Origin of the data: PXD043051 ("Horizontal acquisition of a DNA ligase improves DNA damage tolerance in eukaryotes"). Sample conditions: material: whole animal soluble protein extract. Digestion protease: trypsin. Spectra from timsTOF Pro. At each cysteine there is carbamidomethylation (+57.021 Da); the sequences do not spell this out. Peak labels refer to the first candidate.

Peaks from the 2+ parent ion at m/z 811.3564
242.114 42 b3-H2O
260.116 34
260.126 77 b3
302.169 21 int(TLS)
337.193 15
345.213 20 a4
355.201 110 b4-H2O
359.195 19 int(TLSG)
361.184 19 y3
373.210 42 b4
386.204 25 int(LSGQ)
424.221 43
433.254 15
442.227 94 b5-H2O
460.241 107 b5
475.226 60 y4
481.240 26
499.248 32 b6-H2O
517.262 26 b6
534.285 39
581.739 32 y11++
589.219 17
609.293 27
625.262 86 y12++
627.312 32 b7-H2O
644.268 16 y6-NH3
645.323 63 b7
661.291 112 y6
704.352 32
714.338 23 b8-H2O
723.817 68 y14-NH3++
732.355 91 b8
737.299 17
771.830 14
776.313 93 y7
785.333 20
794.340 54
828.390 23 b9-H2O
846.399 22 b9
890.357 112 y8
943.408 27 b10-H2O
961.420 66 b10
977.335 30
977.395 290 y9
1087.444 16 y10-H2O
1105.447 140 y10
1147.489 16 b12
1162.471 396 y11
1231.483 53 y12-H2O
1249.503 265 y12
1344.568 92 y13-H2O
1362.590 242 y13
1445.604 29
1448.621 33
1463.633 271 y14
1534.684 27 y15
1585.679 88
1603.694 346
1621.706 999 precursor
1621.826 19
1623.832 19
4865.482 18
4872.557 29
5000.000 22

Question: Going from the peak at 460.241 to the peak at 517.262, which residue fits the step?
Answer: Spacing 57.021 -> glycine (G), residue mass 57.021.

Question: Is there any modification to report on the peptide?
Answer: No, there is none to report.

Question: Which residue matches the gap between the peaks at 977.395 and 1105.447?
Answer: The gap amounts to 128.052; the matching residue is glutamine (Q) at residue mass 128.059.

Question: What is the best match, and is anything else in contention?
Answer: SATLSGQSNDGENEGR
How sure: 0.99
Other contenders: -

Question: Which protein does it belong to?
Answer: Uncharacterized protein (JYZ213_LOCUS11605, A0A814AX90, Adineta steineri), residues 3125 to 3140; it is shared, with other genes numbering 8.